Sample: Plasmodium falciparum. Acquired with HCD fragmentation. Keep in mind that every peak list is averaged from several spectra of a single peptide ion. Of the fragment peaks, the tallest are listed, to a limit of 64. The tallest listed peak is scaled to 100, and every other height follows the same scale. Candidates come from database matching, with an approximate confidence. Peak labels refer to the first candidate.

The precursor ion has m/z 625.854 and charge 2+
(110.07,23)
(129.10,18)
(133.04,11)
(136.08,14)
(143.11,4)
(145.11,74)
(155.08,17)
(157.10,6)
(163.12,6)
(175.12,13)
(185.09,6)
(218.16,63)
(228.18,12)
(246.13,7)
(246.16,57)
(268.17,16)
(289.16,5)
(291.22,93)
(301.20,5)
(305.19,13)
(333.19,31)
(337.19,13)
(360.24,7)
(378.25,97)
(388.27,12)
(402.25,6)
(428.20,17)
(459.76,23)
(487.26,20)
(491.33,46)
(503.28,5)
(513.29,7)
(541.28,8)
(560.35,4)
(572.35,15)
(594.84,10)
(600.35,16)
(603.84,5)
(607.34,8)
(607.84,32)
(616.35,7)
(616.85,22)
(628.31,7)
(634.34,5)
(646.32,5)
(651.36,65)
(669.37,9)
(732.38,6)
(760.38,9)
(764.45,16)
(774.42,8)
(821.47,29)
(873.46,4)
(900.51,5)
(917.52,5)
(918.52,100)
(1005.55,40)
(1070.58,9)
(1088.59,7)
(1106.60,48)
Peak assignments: {"133.04": "C(cam) immonium", "145.11": "whole tag", "155.08": "int. PG", "157.10": "int. SP-CO", "185.09": "int. SP", "218.16": "a1", "246.16": "b1", "268.17": "int. PGL", "291.22": "y1", "305.19": "a2", "333.19": "b2", "360.24": "y2-H2O", "378.25": "y2", "402.25": "a3", "428.20": "int. PGLC(cam)", "459.76": "y7^2", "487.26": "b4", "491.33": "y3", "503.28": "y8^2", "541.28": "int. PGLC(cam)L", "572.35": "a5", "600.35": "b5", "616.85": "p-H2O^2", "628.31": "int. PGLC(cam)LS", "634.34": "y4-NH3", "651.36": "y4", "732.38": "a6", "760.38": "b6", "764.45": "y5", "821.47": "y6", "873.46": "b7", "900.51": "y7-H2O", "918.52": "y7", "1005.55": "y8"}
Sequences that fit:
- (itraq4)-TSPGLC(cam)LSK(itraq4) | 99%
Monoisotopic mass: 1249.6944 Da | Backbone bonds with an ion: 8 of 8 | Species: Plasmodium falciparum